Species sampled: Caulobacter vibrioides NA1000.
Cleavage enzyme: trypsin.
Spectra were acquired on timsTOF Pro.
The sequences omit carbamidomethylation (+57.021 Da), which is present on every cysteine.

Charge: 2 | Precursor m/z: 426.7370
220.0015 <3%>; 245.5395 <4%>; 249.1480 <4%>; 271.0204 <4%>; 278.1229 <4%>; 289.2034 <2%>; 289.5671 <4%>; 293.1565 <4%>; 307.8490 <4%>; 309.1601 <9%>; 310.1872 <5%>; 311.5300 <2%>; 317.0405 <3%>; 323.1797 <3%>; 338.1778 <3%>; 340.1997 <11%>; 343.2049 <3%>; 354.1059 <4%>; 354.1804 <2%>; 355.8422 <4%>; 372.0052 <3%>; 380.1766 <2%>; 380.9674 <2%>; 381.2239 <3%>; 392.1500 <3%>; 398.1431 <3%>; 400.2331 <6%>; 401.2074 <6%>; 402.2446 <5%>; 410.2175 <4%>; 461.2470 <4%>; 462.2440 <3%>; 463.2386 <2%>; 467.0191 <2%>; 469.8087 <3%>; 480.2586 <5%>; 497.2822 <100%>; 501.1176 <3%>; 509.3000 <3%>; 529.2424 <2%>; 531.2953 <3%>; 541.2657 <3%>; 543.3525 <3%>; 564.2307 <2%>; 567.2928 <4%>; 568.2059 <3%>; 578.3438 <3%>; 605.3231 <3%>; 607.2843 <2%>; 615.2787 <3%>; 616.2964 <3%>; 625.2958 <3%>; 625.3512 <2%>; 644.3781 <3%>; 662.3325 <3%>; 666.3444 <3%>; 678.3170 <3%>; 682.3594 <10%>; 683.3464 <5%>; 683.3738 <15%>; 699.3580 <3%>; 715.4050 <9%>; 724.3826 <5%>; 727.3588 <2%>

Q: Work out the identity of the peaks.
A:
y_3 +APR 343.2049
y_4 +G 400.2331
y_5 +P 497.2822
y_5 2+ 249.1480
y_6 +Q 625.3512
y_7 +G 682.3594
y_5-NH3 480.2586
b_4-H2O 338.1778
internal QPGA 354.1804

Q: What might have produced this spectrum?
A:
1) GLGQPGAPR	confident

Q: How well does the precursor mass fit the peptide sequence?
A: The deviation from the calculated m/z of 426.7380 is -2.2 ppm.

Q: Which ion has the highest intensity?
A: m/z 497.2822 is assigned as y_5, that is, the last 5 residues (PGAPR), charge 1+.